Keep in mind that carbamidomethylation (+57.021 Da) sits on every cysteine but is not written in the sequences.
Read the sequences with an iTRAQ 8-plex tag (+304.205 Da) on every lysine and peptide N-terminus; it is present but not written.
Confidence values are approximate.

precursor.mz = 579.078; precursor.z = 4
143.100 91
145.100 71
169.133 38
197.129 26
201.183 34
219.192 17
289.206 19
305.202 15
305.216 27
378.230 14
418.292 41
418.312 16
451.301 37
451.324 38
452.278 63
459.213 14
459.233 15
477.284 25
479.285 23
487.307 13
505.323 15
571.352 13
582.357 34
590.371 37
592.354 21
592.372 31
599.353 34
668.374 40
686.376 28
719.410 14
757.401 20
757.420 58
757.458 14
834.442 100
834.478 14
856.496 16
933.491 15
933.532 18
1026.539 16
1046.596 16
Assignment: ISVDDVLPVFDNLMK
Confidence: confident, 99%
Competing matches: none in contention
Mods: only the fixed ones
Monoisotopic mass: 2312.2911 Da
Intensity explained: 24%
Bond coverage: 8 of 14
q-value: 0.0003
Order taken from the database: V3-D4, P8-L13
Fragment annotation:
b(1): 418.292
y(1): 451.324
b(2)-H2O: 487.307
b(2): 505.323
y(2): 582.357
b(4): 719.410
b(5): 834.442
b(6): 933.532
b(7): 1046.596

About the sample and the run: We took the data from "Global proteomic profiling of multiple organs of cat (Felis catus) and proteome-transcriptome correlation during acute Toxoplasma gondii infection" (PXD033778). Species of origin: Felis catus. Recorded for this sample: time: 7 days post-infection. Proteolysis was carried out with trypsin. Measured on TripleTOF 5600.